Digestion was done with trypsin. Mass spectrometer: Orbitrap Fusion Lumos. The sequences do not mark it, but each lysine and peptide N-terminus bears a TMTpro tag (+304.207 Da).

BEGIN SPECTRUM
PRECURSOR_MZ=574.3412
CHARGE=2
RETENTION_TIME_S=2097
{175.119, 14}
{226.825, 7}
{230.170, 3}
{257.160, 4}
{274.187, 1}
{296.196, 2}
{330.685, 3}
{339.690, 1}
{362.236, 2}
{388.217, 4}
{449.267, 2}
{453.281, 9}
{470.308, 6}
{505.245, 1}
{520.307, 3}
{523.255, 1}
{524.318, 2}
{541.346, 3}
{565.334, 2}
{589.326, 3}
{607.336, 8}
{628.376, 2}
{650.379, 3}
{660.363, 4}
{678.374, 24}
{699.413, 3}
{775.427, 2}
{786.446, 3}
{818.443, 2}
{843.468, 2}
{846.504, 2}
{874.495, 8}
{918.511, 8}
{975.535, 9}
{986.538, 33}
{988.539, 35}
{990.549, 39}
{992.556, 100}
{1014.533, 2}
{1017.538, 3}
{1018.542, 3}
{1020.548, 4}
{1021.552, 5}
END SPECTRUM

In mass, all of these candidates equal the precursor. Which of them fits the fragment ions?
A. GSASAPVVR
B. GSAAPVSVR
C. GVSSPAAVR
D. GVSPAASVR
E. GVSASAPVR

Selected: A, GSASAPVVR. b and y ion matches: 14 for A, 9 for B, 6 for C, 5 for D and 5 for E.

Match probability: 99%
Annotation: 175.12 [y1], 257.16 [y2-NH3], 274.19 [y2], 296.20 [int(PVV)], 362.24 [b1], 449.27 [b2], 453.28 [y4-NH3], 470.31 [y4], 520.31 [b3], 524.32 [y5-NH3], 541.35 [y5], 565.33 [precursor-H2O++], 589.33 [b4-H2O], 607.34 [b4], 628.38 [y6], 650.38 [a5], 660.36 [b5-H2O], 678.37 [b5], 699.41 [y7], 775.43 [b6], 786.45 [y8], 846.50 [a7], 874.50 [b7]